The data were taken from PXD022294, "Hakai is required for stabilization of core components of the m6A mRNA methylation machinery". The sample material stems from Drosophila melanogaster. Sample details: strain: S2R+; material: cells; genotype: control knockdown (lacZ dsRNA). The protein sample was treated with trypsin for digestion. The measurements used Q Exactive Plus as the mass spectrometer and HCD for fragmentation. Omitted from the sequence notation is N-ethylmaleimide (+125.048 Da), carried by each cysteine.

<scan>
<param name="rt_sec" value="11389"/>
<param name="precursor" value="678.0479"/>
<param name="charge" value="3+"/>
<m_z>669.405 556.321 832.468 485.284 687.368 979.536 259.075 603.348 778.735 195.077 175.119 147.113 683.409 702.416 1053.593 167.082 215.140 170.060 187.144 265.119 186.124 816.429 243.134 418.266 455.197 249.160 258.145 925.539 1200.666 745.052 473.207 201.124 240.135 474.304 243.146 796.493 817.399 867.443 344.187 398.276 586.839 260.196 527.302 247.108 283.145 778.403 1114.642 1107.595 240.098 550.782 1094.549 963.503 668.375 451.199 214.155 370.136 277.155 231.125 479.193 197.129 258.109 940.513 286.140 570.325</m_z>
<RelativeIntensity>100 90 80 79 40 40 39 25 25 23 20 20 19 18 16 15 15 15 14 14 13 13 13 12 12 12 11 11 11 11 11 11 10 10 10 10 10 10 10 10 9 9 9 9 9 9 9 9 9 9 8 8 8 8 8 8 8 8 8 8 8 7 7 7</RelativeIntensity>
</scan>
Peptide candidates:
  IGKVN[Deamidated]GILEQFYLAPNVR	95%
Mass error: +3.2 ppm; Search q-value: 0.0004; Protein: rRNA biogenesis protein RRP5 (Rrp5, Q9VC94); Position in protein: 468-485; Species: Drosophila melanogaster; Neutral mass: 2031.122 Da; Order not fixed by the main ion series: I1-V4, N5-G6, P15-V17
Labelled peaks:
y6 669.405
y5 556.321
y7 832.468
y4 485.284
y8 979.536
y1 175.119
b7 683.409
b10 1053.593
LE-CO internal 215.140
GK internal 186.124
LE internal 243.134
b9 925.539
b11 1200.666
y4^2 243.146
b8 796.493
b4 398.276
b10^2 527.302
y9 1107.595
EQ-H2O internal 240.098
b6-NH3^2 277.155
EQ internal 258.109
N[Deamidated]GI internal 286.140
b6 570.325